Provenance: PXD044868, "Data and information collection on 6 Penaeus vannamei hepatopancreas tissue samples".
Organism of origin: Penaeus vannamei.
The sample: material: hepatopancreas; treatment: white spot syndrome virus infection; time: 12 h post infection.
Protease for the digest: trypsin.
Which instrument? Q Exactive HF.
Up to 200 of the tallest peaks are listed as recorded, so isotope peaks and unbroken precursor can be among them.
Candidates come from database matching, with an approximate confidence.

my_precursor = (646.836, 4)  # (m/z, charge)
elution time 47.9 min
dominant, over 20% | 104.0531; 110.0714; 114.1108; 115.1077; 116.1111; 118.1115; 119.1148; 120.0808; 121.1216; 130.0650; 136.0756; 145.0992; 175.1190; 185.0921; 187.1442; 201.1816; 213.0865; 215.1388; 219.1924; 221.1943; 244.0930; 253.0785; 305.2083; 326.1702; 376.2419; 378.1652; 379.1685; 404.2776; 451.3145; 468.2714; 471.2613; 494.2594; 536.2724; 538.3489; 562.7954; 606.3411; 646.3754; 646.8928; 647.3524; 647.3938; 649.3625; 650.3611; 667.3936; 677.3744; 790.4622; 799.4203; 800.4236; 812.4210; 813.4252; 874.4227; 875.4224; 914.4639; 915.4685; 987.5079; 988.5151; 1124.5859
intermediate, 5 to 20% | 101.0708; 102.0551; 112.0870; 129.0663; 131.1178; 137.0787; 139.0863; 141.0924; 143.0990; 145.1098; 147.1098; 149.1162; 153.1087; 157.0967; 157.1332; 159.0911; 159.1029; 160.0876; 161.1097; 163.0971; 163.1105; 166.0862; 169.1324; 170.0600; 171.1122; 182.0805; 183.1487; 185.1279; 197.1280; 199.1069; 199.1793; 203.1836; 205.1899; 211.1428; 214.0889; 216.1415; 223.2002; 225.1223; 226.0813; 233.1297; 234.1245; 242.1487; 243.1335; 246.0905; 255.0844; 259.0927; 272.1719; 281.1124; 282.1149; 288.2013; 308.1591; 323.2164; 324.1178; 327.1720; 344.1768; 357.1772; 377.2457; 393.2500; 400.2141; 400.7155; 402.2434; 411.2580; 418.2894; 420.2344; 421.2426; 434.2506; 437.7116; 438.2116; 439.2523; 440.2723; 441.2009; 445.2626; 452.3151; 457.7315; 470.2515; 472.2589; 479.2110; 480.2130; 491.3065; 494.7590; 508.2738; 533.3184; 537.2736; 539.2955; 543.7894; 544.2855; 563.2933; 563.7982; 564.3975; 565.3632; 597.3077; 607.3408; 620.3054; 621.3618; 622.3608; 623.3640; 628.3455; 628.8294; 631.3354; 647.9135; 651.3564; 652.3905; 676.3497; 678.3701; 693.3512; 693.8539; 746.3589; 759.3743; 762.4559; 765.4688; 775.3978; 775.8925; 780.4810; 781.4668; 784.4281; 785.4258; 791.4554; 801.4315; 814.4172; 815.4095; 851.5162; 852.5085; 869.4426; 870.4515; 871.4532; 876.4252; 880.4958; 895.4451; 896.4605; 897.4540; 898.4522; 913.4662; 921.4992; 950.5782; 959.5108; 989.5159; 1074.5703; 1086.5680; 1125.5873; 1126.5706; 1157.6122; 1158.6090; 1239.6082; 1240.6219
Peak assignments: [(451.3145, "y1"), (565.3632, "y2"), (652.3905, "y3"), (765.4688, "y4"), (880.4958, "y5"), (1074.5703, "y7"), (775.3978, "y11^2"), (404.2776, "b1"), (491.3065, "b2"), (606.3411, "b3"), (677.3744, "b4"), (790.4622, "b5"), (921.4992, "b6"), (628.8294, "y9-H2O^2"), (693.3512, "y10-NH3^2"), (101.0708, "imm(Q)"), (102.0551, "imm(E)"), (104.0531, "imm(M)"), (110.0714, "imm(H)"), (114.1108, "reporter ion"), (115.1077, "reporter ion"), (116.1111, "reporter ion"), (118.1115, "reporter ion"), (119.1148, "reporter ion"), (121.1216, "reporter ion"), (452.3151, "y1+i"), (607.3408, "b3+i"), (693.8539, "y10-NH3^2+i"), (775.8925, "y11^2+i")]
Suggested sequence: (itraq8)-VSDAIMNFQEAGHDISNK(itraq8)
Estimated probability: 99%
Theoretical neutral mass: 2583.3213 Da
Explained intensity: 23%
Bond coverage: 13 of 17
Protein: Putative glypican-4 isoform X1 (C7M84_021158, A0A3R7SH59)
Organism: Penaeus vannamei
Precursor neutral mass: 2583.315 Da
Stretches of unproven order: F8-A11, G12-H13